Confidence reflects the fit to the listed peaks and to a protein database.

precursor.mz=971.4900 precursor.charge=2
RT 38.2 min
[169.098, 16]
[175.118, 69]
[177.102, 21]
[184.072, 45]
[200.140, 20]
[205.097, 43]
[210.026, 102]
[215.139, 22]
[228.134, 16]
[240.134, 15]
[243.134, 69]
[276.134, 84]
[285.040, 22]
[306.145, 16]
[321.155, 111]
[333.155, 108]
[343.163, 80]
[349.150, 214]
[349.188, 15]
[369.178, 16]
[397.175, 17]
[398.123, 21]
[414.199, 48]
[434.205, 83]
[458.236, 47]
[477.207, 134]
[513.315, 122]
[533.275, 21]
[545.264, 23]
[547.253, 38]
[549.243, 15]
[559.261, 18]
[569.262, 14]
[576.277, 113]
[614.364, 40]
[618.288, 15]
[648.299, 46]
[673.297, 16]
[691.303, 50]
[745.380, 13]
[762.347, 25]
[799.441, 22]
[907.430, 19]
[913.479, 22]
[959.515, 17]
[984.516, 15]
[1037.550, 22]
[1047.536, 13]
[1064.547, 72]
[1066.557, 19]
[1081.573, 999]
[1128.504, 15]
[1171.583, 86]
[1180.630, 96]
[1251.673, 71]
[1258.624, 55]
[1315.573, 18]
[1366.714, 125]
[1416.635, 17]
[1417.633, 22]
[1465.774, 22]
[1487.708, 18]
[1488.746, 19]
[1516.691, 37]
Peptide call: (carb)-TGFQVDAVPANGQTPIQR
Confidence in the match: 0.99
Modifications: carbamylation on the N-terminus; Elemental formula: C83H132N26O28; Precursor mass error: -2.6 ppm; Matched intensity: 73%; Bond coverage: 12 of 17
Explained peaks:
1081.573: y10
349.150: b3
477.207: b4
1366.714: y13
513.315: y4
576.277: b5
321.155: a3
333.155: GFQ internal
1180.630: y11
276.134: FQ internal
343.163: QVD internal
1064.547: y10-NH3
1251.673: y12
175.118: y1
691.303: b6
414.199: QVDA internal
184.072: b2-H2O
205.097: GF internal
614.364: y5
762.347: b7
913.479: y8
799.441: y7
1465.774: y14
177.102: GF-CO internal
200.140: QV-CO internal
228.134: QV internal
673.297: b6-H2O
169.098: PA internal
984.516: y9

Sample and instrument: Sample source (organism): Homo sapiens. Sample conditions: material: lung tissue; clinical group: lung squamous cell carcinoma tumor; method: label-free LC-MS/MS, Q Exactive, basic reversed-phase fractionation; fraction: bRPLC fraction 02. The peptide ions were fragmented by HCD.